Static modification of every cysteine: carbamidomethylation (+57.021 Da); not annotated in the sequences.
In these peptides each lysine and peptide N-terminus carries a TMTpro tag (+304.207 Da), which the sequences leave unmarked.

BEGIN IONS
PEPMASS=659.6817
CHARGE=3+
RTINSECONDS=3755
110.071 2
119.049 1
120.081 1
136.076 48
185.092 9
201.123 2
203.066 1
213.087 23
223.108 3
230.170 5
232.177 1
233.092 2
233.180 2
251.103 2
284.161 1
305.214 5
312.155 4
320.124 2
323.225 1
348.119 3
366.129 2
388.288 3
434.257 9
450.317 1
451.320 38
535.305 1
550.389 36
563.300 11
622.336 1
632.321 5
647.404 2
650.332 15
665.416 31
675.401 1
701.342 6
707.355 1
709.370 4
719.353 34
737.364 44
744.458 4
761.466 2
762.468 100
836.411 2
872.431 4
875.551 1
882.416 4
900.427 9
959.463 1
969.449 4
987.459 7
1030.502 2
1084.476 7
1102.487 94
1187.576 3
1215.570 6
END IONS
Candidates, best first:
1) EESSYSDIPDVK - high, 99%
Mods: only the fixed ones; Theoretical neutral mass: 1976.0235 Da; Error: -0.1 ppm; Bonds covered: 11 of 11; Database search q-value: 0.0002; Species: Rattus norvegicus; Order not fixed by the main ion series: none
Marked peaks:
136.076: imm(Y)
185.092: int(PD-CO)
203.066: int(SD)
213.087: int(PD)
223.108: int(SY-CO)
233.092: int(SY-H2O)
251.103: int(SY)
305.214: intact tag
312.155: int(PDV)
348.119: int(YSD-H2O)
366.129: int(YSD)
434.257: b1
451.320: y1
535.305: a2
550.389: y2
563.300: b2
622.336: a3
632.321: b3-H2O
647.404: y3-H2O
650.332: b3
665.416: y3
709.370: a4
719.353: b4-H2O
737.364: b4
744.458: y4-H2O
762.468: y4
872.431: a5
875.551: y5
882.416: b5-H2O
900.427: b5
959.463: a6
969.449: b6-H2O
987.459: b6
1084.476: b7-H2O
1102.487: b7
1187.576: a8
1215.570: b8

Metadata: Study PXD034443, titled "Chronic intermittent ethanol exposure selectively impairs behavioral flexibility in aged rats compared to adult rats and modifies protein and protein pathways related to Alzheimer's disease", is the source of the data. The sample is from Rattus norvegicus. Experimental condition: material: hippocampus; time: young adult (8 weeks old at start); tmt mix: ethanol gavage and water gavage rats; fraction: 11. The protein sample was treated with trypsin for digestion. Run on Q Exactive HF.